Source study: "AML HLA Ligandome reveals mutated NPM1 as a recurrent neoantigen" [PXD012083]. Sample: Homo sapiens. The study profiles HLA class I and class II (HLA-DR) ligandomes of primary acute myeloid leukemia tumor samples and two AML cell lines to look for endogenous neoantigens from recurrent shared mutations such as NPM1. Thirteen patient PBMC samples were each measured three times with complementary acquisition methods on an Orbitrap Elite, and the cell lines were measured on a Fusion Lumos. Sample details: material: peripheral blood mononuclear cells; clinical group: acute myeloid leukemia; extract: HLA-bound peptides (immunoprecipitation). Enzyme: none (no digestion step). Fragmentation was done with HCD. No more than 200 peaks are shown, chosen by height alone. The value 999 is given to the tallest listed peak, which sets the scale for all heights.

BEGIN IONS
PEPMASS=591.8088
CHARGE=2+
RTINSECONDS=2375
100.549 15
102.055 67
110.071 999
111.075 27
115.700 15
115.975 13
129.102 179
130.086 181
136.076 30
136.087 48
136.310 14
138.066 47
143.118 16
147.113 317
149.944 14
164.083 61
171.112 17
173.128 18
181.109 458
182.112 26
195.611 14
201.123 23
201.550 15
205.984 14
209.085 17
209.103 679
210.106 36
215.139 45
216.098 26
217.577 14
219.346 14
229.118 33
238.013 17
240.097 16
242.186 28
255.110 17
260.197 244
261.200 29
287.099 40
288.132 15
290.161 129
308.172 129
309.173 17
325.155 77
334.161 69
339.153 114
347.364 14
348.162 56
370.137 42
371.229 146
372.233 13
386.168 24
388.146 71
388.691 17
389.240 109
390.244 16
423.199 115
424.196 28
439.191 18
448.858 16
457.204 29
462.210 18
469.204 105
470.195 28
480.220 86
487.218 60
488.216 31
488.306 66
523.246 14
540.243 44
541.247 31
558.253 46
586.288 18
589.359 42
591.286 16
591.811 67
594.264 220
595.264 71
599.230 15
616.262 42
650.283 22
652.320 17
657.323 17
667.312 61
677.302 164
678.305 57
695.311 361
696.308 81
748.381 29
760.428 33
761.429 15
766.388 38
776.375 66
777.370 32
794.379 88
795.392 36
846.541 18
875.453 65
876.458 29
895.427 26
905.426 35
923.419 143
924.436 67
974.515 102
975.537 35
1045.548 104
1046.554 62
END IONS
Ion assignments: 102.055 -> immonium E; 110.071 -> immonium H; 111.075 -> immonium H iso1; 129.102 -> y1-H2O; 130.086 -> y1-NH3; 143.118 -> AV-CO internal; 147.113 -> y1; 171.112 -> AV internal; 173.128 -> TV-CO internal; 181.109 -> a2; 182.112 -> a2 iso1; 201.123 -> TV internal; 209.103 -> b2; 210.106 -> b2 iso1; 216.098 -> NT internal; 229.118 -> VE internal; 242.186 -> y2-H2O; 260.197 -> y2; 261.200 -> y2 iso1; 287.099 -> DGN internal; 290.161 -> b3-H2O; 308.172 -> b3; 309.173 -> b3 iso1; 339.153 -> b7-H2O++; 348.162 -> b7++; 371.229 -> y3-H2O; 372.233 -> y3-H2O iso1; 386.168 -> VDGN internal; 388.146 -> DGNT internal; 388.691 -> b8-H2O++; 389.240 -> y3; 390.244 -> y3 iso1; 423.199 -> b4; 462.210 -> b9++; 480.220 -> b5; 488.306 -> y4; 589.359 -> y5; 591.811 -> precursor++; 594.264 -> b6; 595.264 -> b6 iso1; 667.312 -> a7; 677.302 -> b7-H2O; 678.305 -> b7-H2O iso1; 695.311 -> b7; 696.308 -> b7 iso1; 760.428 -> y7; 761.429 -> y7 iso1; 766.388 -> a8; 776.375 -> b8-H2O; 794.379 -> b8; 875.453 -> y8; 876.458 -> y8 iso1; 895.427 -> a9; 923.419 -> b9; 974.515 -> y9; 1045.548 -> y10; 1046.554 -> y10 iso1
Best match: HAVDGNTVELK - 0.99
Modified residues: none
Chemical formula: C50H83N15O18
Calculated monoisotopic mass: 1181.6041 Da
Precursor mass error: -0.8 ppm
Explained intensity: 81%
Backbone bonds with an ion: 10 of 10
From protein: Heterogeneous nuclear ribonucleoprotein A0 (HNRNPA0, Q13151)
Location: 70-80
Taxon: Homo sapiens
Neutral mass: 1181.603 Da
Order not shown by the fragments: none